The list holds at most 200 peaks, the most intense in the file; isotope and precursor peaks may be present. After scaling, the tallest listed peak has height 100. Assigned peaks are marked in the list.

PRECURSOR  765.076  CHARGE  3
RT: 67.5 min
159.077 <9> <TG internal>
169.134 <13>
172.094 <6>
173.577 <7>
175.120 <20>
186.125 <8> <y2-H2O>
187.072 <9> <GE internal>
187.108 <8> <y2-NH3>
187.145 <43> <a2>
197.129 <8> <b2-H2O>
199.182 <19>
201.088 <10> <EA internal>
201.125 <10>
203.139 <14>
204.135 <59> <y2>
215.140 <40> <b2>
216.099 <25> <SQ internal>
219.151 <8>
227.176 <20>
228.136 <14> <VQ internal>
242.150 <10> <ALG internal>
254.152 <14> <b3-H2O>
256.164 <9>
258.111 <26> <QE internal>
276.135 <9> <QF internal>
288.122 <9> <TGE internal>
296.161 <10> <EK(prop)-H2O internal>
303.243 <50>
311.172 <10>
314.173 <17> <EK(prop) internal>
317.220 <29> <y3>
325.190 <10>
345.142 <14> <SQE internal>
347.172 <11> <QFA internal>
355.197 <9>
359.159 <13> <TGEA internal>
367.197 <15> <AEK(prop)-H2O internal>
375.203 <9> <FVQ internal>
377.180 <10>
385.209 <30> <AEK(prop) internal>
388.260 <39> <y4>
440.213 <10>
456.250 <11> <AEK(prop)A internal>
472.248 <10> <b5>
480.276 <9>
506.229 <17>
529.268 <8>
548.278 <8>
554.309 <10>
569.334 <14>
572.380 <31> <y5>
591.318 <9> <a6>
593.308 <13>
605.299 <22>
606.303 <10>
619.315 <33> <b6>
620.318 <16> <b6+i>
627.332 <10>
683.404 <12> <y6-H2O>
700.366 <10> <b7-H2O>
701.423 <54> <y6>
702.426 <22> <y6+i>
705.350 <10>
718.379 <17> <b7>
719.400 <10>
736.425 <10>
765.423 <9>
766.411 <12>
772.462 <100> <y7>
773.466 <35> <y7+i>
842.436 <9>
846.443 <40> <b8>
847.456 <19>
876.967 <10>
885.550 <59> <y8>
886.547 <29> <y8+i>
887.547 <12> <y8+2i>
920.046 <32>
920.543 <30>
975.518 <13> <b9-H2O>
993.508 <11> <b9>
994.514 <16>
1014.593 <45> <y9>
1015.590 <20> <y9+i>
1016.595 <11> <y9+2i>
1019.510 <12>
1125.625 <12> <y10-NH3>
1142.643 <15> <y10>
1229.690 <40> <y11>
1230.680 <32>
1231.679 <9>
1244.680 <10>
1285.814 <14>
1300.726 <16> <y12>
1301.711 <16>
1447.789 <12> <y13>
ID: ITGEAFVQFASQELAEK(prop)ALGK
Estimated probability: 0.90
Other possibilities: nothing close
Calculated monoisotopic mass: 2292.2002 Da
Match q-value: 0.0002
Source protein: Heterogeneous nuclear ribonucleoprotein F (HNRNPF, P52597)
Protein positions: 151-171
Precursor neutral mass: 2292.206 Da

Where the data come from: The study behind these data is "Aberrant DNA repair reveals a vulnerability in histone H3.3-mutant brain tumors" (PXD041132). Derived from Homo sapiens. The sample: run type: blank. enzyme=trypsin. Recorded with HCD fragmentation (instrument: Q Exactive HF).